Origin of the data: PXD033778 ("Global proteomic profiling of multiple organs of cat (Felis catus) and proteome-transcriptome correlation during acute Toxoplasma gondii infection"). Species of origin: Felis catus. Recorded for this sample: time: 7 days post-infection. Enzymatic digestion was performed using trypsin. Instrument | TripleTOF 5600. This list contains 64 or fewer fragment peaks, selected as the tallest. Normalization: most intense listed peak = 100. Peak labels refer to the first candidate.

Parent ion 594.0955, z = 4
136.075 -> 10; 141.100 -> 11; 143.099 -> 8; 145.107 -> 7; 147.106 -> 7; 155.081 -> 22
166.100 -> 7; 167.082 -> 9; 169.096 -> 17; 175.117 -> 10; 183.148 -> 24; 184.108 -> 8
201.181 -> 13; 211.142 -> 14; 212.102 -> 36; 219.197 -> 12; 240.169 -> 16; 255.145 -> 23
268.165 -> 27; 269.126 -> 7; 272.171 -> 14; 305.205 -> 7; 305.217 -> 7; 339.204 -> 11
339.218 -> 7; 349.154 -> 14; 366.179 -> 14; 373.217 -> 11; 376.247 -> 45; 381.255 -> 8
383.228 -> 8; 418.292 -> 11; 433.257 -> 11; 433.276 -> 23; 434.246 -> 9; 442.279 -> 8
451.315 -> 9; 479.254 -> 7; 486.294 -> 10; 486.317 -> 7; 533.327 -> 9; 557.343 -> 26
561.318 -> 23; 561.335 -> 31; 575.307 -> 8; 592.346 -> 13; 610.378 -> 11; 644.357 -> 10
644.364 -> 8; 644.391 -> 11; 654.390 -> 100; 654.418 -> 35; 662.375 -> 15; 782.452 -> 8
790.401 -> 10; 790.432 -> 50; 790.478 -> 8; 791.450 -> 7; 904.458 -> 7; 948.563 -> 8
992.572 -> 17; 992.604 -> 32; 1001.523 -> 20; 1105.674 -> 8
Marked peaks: 175.117 (y(1) +R), 272.171 (y(2) +P), 373.217 (y(3) +T), 486.294 (y(4) +L), 557.343 (y(5) +A), 654.390 (y(6) +P), 782.452 (y(7) +Q), 992.604 (y(9) +PI), 1105.674 (y(10) +L), 376.247 (b(1) +(+304.21)-A), 433.276 (b(2) +G), 561.335 (b(3) +Q), 662.375 (b(4) +T), 790.432 (b(5) +Q), 1001.523 (b(7) +PN), 255.145 (y(2)-NH3), 644.364 (b(4)-H2O), 533.327 (a(3)), 155.081 (internal-PG), 169.096 (internal-PA), 183.148 (internal-LP-CO), 184.108 (internal-PN-CO), 211.142 (internal-LP), 212.102 (internal-PN), 268.165 (internal-PGI), 383.228 (internal-PALT), 592.346 (internal-PNPGIL)
Best hit: (+304.21)-AGQTQPNPGILPIQPALTPR - 99%
Modified residues: an iTRAQ 8-plex tag on the N-terminus; Chemical formula: C99[13C]7H177N30[15N]O30; Monoisotopic mass: 2372.3483 Da; Matched intensity: 61%; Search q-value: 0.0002; Order taken from the database: P6-N7, P8-I10, P12-I13